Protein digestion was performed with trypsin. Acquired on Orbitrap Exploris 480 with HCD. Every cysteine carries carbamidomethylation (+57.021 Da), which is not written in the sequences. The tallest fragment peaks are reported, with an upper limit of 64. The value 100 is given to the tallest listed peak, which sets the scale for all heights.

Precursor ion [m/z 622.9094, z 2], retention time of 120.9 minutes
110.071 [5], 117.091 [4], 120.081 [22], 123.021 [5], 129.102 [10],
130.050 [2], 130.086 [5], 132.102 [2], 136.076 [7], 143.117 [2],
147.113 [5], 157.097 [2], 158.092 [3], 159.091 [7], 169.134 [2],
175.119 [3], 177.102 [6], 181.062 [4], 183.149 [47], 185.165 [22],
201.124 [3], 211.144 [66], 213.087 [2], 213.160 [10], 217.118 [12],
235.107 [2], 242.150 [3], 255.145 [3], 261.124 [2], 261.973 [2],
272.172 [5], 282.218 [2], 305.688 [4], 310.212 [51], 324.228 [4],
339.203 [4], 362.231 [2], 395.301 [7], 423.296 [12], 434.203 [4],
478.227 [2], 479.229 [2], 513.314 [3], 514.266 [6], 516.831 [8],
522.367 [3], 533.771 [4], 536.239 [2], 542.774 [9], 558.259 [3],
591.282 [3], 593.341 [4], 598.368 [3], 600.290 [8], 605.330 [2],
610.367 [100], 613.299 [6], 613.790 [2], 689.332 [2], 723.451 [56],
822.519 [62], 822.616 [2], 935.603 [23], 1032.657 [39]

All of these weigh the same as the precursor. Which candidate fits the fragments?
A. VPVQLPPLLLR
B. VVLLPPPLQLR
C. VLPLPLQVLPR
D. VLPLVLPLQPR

Answer: D (VLPLVLPLQPR).

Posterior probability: 0.99
Assigned peaks: 158.09 [y1-NH3]; 175.12 [y1]; 183.15 [internal LP-CO]; 185.17 [a2]; 211.14 [internal LP]; 213.16 [b2]; 242.15 [internal LQ]; 255.15 [y2-NH3]; 272.17 [y2]; 282.22 [a3]; 305.69 [y5²⁺]; 310.21 [b3]; 324.23 [internal LPL]; 339.20 [internal PLQ]; 362.23 [y6²⁺]; 395.30 [a4]; 423.30 [b4]; 513.31 [y4]; 516.83 [y9²⁺]; 522.37 [b5]; 593.34 [y5-NH3]; 610.37 [y5]; 723.45 [y6]; 822.52 [y7]; 935.60 [y8]; 1032.66 [y9]